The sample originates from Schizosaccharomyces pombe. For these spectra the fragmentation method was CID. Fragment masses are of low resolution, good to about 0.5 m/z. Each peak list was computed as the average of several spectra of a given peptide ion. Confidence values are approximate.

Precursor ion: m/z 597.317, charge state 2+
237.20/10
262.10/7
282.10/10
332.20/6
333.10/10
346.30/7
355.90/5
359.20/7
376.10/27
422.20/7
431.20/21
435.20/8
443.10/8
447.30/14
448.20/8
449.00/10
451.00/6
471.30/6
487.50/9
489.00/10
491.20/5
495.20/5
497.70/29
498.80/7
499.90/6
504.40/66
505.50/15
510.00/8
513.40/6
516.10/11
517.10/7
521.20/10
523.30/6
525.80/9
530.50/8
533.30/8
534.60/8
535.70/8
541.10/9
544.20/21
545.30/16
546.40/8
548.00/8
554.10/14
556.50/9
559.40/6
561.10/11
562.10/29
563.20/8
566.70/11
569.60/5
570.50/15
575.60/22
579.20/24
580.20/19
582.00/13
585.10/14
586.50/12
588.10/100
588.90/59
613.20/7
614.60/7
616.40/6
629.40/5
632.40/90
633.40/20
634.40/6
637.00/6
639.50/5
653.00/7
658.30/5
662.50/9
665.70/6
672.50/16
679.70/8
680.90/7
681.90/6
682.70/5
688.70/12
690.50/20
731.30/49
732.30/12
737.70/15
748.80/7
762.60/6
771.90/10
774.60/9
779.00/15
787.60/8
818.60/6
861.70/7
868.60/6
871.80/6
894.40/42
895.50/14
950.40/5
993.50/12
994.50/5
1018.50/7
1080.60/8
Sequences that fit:
- ISVYVQGANSR [99%]
Molecular formula: C51H84N16O17 | Explained intensity: 39% | Stretches of unproven order: S10-R11
Assigned peaks: 588.10 precursor-H2O^2, 632.40 y6, 504.40 y5, 731.30 y7, 894.40 y8, 376.10 y3, 633.40 y6 13C, 690.50 b6, 505.50 y5 13C, 447.30 y4, 895.50 y8 13C, 993.50 y9, 732.30 y7 13C, 282.10 b3-H2O, 435.20 a4, 1080.60 y10, 262.10 y2, 359.20 y3-NH3, 818.60 b8, 994.50 y9 13C